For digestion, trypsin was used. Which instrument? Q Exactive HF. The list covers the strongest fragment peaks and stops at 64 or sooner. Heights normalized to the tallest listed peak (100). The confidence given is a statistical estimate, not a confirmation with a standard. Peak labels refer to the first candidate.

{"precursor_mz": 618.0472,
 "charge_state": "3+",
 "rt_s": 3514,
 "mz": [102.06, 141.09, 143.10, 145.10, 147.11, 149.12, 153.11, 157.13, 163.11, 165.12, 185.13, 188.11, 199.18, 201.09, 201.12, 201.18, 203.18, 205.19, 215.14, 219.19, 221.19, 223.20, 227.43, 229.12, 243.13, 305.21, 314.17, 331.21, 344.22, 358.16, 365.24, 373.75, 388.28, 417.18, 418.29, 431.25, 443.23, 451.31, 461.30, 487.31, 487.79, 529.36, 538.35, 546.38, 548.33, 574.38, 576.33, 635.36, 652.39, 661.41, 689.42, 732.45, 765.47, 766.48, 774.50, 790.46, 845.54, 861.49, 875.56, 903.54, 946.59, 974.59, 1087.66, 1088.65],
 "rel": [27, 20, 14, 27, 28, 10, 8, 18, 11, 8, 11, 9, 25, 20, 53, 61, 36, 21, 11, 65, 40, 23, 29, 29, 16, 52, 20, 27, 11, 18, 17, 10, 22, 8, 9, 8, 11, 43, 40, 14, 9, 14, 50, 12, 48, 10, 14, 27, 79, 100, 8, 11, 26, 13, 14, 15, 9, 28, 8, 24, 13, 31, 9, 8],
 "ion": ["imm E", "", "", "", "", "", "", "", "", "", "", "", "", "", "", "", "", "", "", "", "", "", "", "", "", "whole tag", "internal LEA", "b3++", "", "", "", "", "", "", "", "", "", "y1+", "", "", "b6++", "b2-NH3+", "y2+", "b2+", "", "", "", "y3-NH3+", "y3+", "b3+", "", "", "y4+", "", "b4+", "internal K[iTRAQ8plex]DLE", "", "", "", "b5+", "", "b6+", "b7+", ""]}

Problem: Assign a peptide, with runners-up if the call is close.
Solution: LK[iTRAQ8plex]DLEALLNSK[iTRAQ8plex]
Conf.: 0.99

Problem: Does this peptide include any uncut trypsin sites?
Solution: Missed cleavages: 1; C-terminal to K2.

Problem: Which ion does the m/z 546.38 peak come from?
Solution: That peak, m/z 546.38, is b2+: the first 2 residues (LK), charge 1+.

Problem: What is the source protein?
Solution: Prelamin-A/C (A0A8C2NHG0), residues 134 to 144 (other genes whose proteins hold it: 7).

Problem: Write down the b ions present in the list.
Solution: b2, b3, b4, b5, b6 and b7.